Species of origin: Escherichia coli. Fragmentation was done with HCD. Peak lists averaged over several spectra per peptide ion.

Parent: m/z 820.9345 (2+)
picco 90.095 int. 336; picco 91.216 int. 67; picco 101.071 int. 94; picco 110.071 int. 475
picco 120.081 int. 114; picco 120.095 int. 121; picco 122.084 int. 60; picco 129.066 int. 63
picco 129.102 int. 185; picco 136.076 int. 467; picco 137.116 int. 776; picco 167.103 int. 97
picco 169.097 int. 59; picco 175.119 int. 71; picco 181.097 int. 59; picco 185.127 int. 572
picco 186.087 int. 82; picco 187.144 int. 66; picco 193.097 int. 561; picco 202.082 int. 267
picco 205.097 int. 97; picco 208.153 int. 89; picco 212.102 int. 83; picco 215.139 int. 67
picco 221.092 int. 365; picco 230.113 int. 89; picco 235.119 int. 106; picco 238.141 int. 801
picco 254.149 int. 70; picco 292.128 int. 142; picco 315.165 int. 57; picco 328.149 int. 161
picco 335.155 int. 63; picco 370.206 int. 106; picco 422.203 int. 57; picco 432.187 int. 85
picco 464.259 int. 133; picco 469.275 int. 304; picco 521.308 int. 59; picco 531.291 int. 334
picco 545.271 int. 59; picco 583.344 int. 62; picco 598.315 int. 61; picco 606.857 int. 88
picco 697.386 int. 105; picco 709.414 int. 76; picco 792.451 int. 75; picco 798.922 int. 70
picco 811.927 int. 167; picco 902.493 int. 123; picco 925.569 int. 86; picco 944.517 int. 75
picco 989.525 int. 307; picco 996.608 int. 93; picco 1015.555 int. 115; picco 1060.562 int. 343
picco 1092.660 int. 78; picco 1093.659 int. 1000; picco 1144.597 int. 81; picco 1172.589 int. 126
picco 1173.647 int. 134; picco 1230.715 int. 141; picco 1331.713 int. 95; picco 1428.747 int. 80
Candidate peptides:
* GYAGTLASGR[Label:13C(6)15N(4)]VEVGQR[Label:13C(6)15N(4)], 99%
Mods: a heavy SILAC label on R10 and a heavy SILAC label on R16
Molecular formula: C56[13C]12H113N15[15N]8O23
Theoretical neutral mass: 1639.8545 Da
Share of listed intensity explained: 34%
Source protein: Sulfate adenylyltransferase subunit 1 (cysN, P23845)
Location: 262-277
Taxon: Escherichia coli
Order not fixed by the main ion series: G1-Y2, G4-R10, G14-Q15
Annotation: 101.07 [imm Q] | 129.07 [internal AG] | 136.08 [imm Y] | 185.13 [y1] | 186.09 [internal GQ] | 187.14 [internal TL-CO] | 193.10 [a2] | 212.10 [internal AGT-H2O] | 215.14 [internal TL] | 221.09 [b2] | 230.11 [internal AGT] | 292.13 [b3] | 370.21 [y3] | 432.19 [b5-H2O] | 469.28 [y4] | 545.27 [b6-H2O] | 598.32 [y5] | 697.39 [y6] | 811.93 [precursor-H2O++] | 1144.60 [a12] | 1172.59 [b12] | 1173.65 [y11-H2O]